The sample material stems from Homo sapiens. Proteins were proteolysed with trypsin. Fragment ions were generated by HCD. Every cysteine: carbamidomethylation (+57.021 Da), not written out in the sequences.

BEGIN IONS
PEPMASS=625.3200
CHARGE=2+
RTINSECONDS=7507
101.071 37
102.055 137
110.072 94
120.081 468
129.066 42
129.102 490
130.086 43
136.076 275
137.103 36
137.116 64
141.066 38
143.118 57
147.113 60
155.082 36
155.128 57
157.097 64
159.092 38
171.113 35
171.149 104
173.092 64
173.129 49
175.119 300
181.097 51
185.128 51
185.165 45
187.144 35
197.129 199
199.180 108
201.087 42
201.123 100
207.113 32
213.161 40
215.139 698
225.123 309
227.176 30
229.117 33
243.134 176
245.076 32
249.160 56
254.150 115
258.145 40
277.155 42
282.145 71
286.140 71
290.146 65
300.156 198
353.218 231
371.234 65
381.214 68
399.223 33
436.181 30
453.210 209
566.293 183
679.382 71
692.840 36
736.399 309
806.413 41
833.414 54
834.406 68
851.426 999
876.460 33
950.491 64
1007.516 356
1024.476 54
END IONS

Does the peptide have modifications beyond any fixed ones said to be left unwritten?
Yes - deamidation on N5.

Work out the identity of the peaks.
y1+ +R 175.119, y2+ +D 290.146, y3+ +Y 453.210, y4+ +I 566.293, y5+ +L 679.382, y6+ +G 736.399, y7+ +N[Deamidated] 851.426, y8+ +V 950.491, y9+ +G 1007.516, b2+ +EL 243.134, b3+ +G 300.156, b4+ +V 399.223, y3-NH3+ 436.181, y7-H2O+ 833.414, y7-NH3+ 834.406, b2-H2O+ 225.123, b3-H2O+ 282.145, b4-H2O+ 381.214, a1+ 102.055, a2+ 215.139, internal GV-CO 129.102, internal LG-CO 143.118, internal GV 157.097, internal LG 171.113, internal LI-CO 199.180, internal LI 227.176, internal IY-CO 249.160, internal IY 277.155, internal N[Deamidated]GL 286.140, imm. Y 136.076

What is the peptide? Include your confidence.
ELGVN[Deamidated]GLIYDR
Conf.: 99%
Alternatives: nothing close

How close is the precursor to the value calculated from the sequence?
Using the theoretical m/z of 625.3248, one obtains an error of -7.7 ppm.

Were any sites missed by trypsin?
No, none.

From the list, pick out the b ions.
b2, b3 and b4.

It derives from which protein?
Glycerophosphocholine phosphodiesterase GPCPD1 (GPCPD1, Q9NPB8), residues 600 to 610.